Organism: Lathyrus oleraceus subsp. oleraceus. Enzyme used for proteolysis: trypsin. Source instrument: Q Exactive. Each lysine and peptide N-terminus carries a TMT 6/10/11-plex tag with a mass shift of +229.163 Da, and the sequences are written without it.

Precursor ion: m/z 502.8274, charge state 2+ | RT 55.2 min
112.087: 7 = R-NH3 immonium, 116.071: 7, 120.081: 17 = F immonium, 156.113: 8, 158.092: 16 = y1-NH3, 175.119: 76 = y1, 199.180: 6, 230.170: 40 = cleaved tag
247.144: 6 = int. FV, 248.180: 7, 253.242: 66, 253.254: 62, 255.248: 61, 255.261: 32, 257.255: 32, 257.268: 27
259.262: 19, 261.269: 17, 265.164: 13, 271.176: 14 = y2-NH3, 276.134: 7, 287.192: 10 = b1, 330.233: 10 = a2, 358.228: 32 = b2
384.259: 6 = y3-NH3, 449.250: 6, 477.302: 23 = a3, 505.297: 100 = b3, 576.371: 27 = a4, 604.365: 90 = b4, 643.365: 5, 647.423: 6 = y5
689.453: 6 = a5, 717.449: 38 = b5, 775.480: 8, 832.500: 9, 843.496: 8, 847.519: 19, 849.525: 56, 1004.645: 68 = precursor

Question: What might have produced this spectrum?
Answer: GAFVLLR 99%

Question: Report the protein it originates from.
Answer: glutamate--tRNA ligase (KIW84_064246, A0A9D4WDU0, Pisum sativum), residues 52 to 58.

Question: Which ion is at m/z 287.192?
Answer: The peak at m/z 287.192 comes from b1, that is, the first residue (G), charge 1+.

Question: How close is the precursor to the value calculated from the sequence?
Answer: The theoretical m/z is 502.8263, which gives an error of +2.1 ppm.